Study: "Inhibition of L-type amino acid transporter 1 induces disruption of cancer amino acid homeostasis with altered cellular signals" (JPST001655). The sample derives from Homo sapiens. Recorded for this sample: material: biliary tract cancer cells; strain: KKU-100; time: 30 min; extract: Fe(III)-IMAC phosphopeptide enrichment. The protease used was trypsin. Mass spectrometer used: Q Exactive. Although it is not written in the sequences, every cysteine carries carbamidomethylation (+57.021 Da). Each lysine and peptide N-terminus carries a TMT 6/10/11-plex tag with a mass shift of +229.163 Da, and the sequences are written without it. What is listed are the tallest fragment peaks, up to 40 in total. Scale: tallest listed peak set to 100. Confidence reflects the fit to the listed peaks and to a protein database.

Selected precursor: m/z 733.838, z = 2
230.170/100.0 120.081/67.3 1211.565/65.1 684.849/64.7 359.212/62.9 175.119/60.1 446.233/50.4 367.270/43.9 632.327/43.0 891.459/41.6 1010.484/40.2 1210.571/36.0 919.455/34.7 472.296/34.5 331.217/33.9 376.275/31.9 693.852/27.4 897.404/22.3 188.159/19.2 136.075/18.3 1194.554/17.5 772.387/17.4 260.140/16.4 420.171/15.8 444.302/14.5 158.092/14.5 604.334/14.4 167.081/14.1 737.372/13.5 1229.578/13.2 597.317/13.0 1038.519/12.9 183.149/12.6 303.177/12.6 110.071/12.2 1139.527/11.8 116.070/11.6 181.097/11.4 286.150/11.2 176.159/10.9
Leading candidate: ELCAS[Phospho]FFQR - very strong, 99%
Mods: phosphorylation on S5
Molecular formula: C59[13C]4H97N15[15N]O20PS
Calculated mass: 1465.6628 Da
Matched intensity: 58%
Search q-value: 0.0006
Protein's organism: Homo sapiens
Measured neutral mass: 1465.661 Da
Residues whose order the peaks leave open: A4-S5
Annotation: 120.08 imm. F; 158.09 y1-17; 175.12 y1; 230.17 intact tag; 286.15 y2-17; 303.18 y2; 331.22 a1; 359.21 b1; 444.30 a2; 472.30 b2; 597.32 y4; 604.33 a3; 632.33 b3; 684.85 precursor-98^2; 737.37 y6-98; 772.39 b5-98; 897.40 y7-98; 919.46 b6-98; 1010.48 y8-98